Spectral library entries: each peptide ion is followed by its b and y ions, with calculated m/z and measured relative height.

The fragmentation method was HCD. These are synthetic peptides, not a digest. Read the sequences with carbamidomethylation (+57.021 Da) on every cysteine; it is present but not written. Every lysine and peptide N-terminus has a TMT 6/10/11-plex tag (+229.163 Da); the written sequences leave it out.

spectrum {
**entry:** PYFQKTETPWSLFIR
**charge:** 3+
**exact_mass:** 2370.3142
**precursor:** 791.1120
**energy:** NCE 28
No. m/z intensidade atribuição
1 175.119 670 y1
2 288.203 60 y2
3 459.763 80 y7^2+
4 490.286 120 b2
5 548.355 40 y4
6 561.839 300 b5^2+
7 612.363 260 b6^2+
8 635.388 120 y5
9 637.355 80 b3
10 676.884 830 b7^2+
11 727.408 1000 b8^2+
12 803.961 180 y11^2+
13 821.467 80 y6
14 867.991 120 y12^2+
15 868.974 210 b10^2+
16 912.490 120 b11^2+
17 918.520 260 y7
18 941.525 120 y13^2+
19 1019.567 270 y8
20 1023.057 50 y14^2+
21 1042.567 270 b13^2+
22 1099.109 220 b14^2+
}

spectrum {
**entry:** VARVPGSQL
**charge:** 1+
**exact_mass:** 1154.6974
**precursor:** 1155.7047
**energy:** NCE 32
No. m/z intensidade atribuição
1 329.239 250 b1
2 400.276 167 b2
3 501.267 569 y5
4 556.377 1000 b3
5 600.335 153 y6
6 655.445 528 b4
7 756.436 97 y7
8 809.519 69 b6
9 827.473 153 y8
10 896.552 153 b7
11 1024.610 306 b8
}

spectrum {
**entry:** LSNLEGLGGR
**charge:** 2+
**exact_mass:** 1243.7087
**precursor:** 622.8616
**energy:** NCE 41
No. m/z intensidade atribuição
1 175.119 570 y1
2 232.140 80 y2
3 289.162 150 y3
4 343.254 460 b1
5 402.246 80 y4
6 430.286 290 b2
7 459.267 1000 y5
8 544.329 910 b3
9 588.310 170 y6
10 657.413 490 b4
11 701.394 160 y7
12 786.456 410 b5
13 815.437 160 y8
14 843.477 720 b6
15 902.469 540 y9
16 956.561 80 b7
17 1013.583 60 b8
}

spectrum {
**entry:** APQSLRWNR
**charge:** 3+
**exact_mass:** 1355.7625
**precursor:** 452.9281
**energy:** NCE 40
No. m/z intensidade atribuição
1 175.119 450 y1
2 289.162 110 y2
3 301.207 1000 b1
4 372.717 30 y5^2+
5 398.260 60 b2
6 416.233 30 y6^2+
7 441.772 90 b6^2+
8 475.241 310 y3
9 480.262 30 y7^2+
10 526.319 230 b3
11 528.789 380 y8^2+
12 534.811 10 b7^2+
13 591.833 80 b8^2+
14 613.351 170 b4
15 631.342 20 y4
16 726.435 40 b5
17 831.458 20 y6
18 959.517 10 y7
19 1056.570 10 y8
}

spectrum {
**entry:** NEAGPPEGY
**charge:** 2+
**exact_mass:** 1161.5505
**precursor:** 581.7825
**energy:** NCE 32
No. m/z intensidade atribuição
1 182.081 150 y1
2 239.103 130 y2
3 344.213 30 b1
4 465.198 60 y4
5 473.256 120 b2
6 544.293 170 b3
7 562.251 120 y5
8 601.314 1000 b4
9 619.272 10 y6
10 698.367 110 b5
11 795.420 10 b6
12 924.462 220 b7
13 981.484 100 b8
}

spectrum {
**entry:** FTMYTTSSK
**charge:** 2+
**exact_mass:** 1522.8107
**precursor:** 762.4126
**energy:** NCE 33
No. m/z intensidade atribuição
1 376.276 520 y1
2 377.239 840 b1
3 463.308 330 y2
4 478.286 670 b2
5 550.340 520 y3
6 609.327 770 b3
7 651.387 600 y4
8 752.435 870 y5
9 772.390 680 b4
10 873.438 470 b5
11 915.498 790 y6
12 974.485 200 b6
13 1046.539 510 y7
14 1061.517 200 b7
15 1147.587 1000 y8
16 1148.550 230 b8
}

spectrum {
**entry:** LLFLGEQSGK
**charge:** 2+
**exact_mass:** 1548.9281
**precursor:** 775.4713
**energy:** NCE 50
No. m/z intensidade atribuição
1 343.254 1000 b1
2 376.276 110 y1
3 433.297 120 y2
4 456.338 530 b2
5 520.329 90 y3
6 603.407 210 b3
7 648.388 40 y4
8 716.491 40 b4
9 773.512 40 b5
10 777.430 10 y5
11 834.452 40 y6
12 902.555 20 b6
13 947.536 10 y7
}

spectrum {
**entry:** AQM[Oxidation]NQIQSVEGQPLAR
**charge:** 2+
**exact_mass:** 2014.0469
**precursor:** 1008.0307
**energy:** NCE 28
No. m/z intensidade atribuição
1 175.119 530 y1
2 246.156 120 y2
3 301.207 540 b1
4 359.240 30 y3
5 429.266 420 b2
6 456.293 830 y4
7 576.301 160 b3
8 584.352 60 y5
9 641.373 1000 y6
10 690.344 100 b4
11 770.416 280 y7
12 818.403 190 b5
13 857.931 30 y15^2+
14 869.484 140 y8
15 931.487 270 b6
16 956.516 320 y9
17 1059.545 190 b7
18 1084.575 320 y10
19 1146.578 80 b8
20 1197.659 110 y11
21 1245.646 90 b9
22 1325.717 60 y12
23 1374.688 150 b10
24 1439.760 80 y13
25 1559.769 60 b12
}

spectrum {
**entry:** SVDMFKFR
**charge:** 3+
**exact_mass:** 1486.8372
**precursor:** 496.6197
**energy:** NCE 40
No. m/z intensidade atribuição
1 175.119 400 y1
2 317.202 180 b1
3 322.187 70 y2
4 340.226 20 y3^2+
5 413.760 30 y4^2+
6 416.271 140 b2
7 479.281 980 y5^2+
8 531.298 1000 b3
9 536.794 70 y6^2+
10 583.836 330 b6^2+
11 586.328 60 y7^2+
12 657.370 160 b7^2+
13 679.445 20 y3
14 809.406 40 b5
15 957.554 10 y5
16 1072.581 20 y6
}